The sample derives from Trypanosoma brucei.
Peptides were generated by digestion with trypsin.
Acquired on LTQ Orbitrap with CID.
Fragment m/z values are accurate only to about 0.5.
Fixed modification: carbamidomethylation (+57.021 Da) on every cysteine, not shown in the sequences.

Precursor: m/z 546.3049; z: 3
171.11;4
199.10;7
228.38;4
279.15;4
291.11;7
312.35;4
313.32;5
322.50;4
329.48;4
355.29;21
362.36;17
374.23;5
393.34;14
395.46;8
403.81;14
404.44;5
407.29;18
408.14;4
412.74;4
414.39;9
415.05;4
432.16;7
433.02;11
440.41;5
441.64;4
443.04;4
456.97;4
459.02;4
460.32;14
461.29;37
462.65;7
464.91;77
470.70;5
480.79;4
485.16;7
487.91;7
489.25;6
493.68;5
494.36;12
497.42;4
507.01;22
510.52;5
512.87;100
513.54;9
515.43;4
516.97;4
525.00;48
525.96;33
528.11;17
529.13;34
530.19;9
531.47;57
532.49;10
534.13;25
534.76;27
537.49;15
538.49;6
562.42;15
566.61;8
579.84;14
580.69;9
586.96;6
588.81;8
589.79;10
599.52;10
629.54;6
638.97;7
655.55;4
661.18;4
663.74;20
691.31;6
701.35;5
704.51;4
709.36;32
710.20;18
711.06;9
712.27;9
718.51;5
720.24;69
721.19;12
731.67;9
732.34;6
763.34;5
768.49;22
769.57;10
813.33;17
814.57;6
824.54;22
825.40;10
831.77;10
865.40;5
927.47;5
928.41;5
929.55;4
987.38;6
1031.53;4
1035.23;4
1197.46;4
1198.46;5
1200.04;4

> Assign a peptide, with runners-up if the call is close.
TPLKPLYDFTVAGSK
Assignment confidence: 0.99
Next best: n/a

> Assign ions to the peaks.
512.87 -> y14^3+, 464.91 -> b8^2+, 720.24 -> y13^2+, 461.29 -> y5, 709.36 -> y7, 768.49 -> y14^2+, 824.54 -> y8, 355.29 -> y7^2+, 663.74 -> y12^2+, 710.20 -> y7 isotope, 407.29 -> b7^2+, 362.36 -> y4, 537.49 -> b5, 562.42 -> y6, 403.81 -> y8-18^2+, 494.36 -> y9^2+, 599.52 -> y11^2+, 825.40 -> y8 isotope, 588.81 -> b10^2+, 199.10 -> b2, 291.11 -> y3, 440.41 -> b4, 171.11 -> a2, 312.35 -> b3

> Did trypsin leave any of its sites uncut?
No.